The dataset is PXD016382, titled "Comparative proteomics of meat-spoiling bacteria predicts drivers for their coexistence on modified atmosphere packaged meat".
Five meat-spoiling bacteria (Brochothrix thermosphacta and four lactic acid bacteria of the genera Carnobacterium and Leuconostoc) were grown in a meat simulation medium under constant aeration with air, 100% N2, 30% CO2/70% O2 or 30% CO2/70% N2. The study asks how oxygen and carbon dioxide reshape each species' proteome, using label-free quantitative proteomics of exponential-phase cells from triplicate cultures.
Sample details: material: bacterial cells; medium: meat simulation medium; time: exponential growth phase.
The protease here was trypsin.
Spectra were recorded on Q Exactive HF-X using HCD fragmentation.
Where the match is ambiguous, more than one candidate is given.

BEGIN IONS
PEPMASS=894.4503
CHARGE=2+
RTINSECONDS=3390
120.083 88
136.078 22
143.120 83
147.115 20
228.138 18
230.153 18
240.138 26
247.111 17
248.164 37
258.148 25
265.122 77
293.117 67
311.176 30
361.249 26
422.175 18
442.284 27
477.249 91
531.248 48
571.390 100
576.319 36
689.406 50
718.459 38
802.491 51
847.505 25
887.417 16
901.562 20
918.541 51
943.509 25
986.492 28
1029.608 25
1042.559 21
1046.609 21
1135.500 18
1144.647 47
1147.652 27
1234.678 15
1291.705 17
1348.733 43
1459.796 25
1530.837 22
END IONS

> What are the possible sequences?
1) EYFGGSTQAEFPLLTK | probable

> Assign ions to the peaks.
| m/z | ion |
|---|---|
| 120.08 | imm(F) |
| 136.08 | imm(Y) |
| 147.12 | y1 |
| 230.15 | y2-H2O |
| 248.16 | y2 |
| 265.12 | a2 |
| 293.12 | b2 |
| 361.25 | y3 |
| 422.18 | b3-H2O |
| 571.39 | y5 |
| 718.46 | y6 |
| 847.51 | y7 |
| 918.54 | y8 |
| 1046.61 | y9 |
| 1147.65 | y10 |
| 1234.68 | y11 |
| 1291.71 | y12 |
| 1348.73 | y13 |

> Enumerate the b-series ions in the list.
b2.

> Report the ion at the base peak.
m/z: 571.390 | Ion: y5 | Description: the last 5 residues (PLLTK), charge 1+

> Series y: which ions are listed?
y1, y2, y3, y5, y6, y7, y8, y9, y10, y11, y12 and y13.